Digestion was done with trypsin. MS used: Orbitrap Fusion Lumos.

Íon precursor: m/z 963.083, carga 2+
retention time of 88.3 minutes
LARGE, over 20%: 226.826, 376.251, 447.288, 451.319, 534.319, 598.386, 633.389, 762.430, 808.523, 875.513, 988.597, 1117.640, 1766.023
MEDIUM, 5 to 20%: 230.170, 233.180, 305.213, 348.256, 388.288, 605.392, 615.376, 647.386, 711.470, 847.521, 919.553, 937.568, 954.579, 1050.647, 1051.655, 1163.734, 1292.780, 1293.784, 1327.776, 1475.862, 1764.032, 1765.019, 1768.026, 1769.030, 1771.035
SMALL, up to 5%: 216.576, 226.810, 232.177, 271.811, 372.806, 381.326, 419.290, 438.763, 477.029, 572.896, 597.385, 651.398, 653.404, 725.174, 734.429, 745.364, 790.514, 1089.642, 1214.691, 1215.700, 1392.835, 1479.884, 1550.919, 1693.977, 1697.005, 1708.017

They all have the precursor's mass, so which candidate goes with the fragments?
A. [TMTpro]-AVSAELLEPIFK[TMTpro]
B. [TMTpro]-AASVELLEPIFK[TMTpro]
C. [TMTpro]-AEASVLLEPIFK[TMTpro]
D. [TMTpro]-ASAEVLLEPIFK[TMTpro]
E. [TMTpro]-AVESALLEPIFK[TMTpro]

Select B ([TMTpro]-AASVELLEPIFK[TMTpro]). Series b and y, matched ions: 16 for A, 18 for B, 14 for C, 15 for D and 14 for E.

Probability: 99%
Interpreted peaks: 808.523: y4 | 762.430: b5 | 875.513: b6 | 1117.640: b8 | 598.386: y2 | 376.251: b1 | 988.597: b7 | 451.319: y1 | 534.319: b3 | 447.288: b2 | 633.389: b4 | 937.568: y5 | 305.213: whole tag | 919.553: y5-H2O | 615.376: b4-H2O | 1051.655: y6 13C | 1163.734: y7 | 348.256: a1 | 1050.647: y6 | 605.392: a4 | 847.521: a6 | 1327.776: b10 | 1293.784: y8 13C | 1292.780: y8 | 711.470: y3 | 1215.700: b9 13C | 1089.642: a8 | 1214.691: b9 | 419.290: a2 | 790.514: y4-H2O